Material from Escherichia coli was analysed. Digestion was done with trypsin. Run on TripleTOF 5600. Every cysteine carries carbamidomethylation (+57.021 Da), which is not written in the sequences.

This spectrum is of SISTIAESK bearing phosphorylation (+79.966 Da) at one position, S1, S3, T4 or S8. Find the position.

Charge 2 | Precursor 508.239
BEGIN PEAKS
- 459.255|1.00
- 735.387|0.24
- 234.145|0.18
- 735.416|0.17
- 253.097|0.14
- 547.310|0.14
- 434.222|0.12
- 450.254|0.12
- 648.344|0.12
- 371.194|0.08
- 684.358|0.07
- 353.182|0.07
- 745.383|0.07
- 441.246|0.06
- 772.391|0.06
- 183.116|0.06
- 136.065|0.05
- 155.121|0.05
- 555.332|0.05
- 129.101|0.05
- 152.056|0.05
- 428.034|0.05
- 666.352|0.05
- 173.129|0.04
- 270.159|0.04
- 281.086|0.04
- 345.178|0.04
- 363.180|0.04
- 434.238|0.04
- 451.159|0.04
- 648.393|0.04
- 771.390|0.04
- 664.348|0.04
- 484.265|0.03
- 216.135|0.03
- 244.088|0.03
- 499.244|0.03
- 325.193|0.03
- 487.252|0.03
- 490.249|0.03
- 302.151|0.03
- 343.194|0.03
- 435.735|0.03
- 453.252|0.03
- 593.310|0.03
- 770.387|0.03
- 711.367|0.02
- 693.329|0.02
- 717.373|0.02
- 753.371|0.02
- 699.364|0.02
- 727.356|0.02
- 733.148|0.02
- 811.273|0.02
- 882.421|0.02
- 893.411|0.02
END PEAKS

b2 at 281.086 and y7 at 735.387 can be matched with the modification on S1, but not with it on S3. The signal assigned to b2 at 281.086, y6 at 648.344 and y7 at 735.387 is compatible with S1 and not with T4. The fragment evidence, y2 at 234.145, y5 at 547.310 and y7 at 735.387, agrees with S1 but not with S8. So it is S1: S[+79.9663]ISTIAESK.

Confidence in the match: 99%
Peak assignments: 129.10 -> y1-18; 183.12 -> b2-98; 216.14 -> y2-18; 234.15 -> y2; 253.10 -> a2; 281.09 -> b2; 345.18 -> y3-18; 371.19 -> b4-98; 434.22 -> y4; 451.16 -> b4-18; 459.26 -> p-98^2+; 547.31 -> y5; 648.34 -> y6; 684.36 -> b7-98; 717.37 -> y7-18; 735.39 -> y7; 771.39 -> b8-98